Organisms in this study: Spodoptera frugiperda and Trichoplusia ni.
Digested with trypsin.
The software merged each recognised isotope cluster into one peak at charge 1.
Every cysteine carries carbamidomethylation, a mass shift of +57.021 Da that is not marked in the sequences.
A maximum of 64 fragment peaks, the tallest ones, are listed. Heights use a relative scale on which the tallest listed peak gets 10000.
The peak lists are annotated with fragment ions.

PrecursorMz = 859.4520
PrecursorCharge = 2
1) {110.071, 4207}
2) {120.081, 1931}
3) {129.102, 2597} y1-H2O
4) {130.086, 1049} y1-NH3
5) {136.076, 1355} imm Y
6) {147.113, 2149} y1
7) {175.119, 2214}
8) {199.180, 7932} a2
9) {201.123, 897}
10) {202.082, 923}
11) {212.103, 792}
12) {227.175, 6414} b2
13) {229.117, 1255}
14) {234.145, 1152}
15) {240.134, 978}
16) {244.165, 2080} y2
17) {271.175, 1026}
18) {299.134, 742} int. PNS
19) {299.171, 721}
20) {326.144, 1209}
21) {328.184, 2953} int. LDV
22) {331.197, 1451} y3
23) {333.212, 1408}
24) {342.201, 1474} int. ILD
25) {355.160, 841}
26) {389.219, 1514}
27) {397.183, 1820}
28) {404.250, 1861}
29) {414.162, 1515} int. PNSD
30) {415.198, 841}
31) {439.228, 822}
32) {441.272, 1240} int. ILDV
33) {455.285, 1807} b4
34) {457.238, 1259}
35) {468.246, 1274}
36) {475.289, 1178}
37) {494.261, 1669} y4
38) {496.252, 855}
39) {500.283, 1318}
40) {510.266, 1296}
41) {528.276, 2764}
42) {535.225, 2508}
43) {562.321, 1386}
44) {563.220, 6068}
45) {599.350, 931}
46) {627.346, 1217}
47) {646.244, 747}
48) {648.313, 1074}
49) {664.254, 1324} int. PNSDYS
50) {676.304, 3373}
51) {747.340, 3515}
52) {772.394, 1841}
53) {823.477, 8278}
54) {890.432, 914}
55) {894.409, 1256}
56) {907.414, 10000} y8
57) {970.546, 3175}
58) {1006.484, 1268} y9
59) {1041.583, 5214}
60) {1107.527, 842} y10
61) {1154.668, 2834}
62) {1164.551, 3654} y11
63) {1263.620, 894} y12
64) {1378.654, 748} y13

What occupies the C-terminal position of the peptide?
Lysine, written K.

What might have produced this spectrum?
LILDVGTVPNSDYSPK
Assignment confidence: 0.99
Lower-ranked matches: none

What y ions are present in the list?
y1, y2, y3, y4, y8, y9, y10, y11, y12 and y13.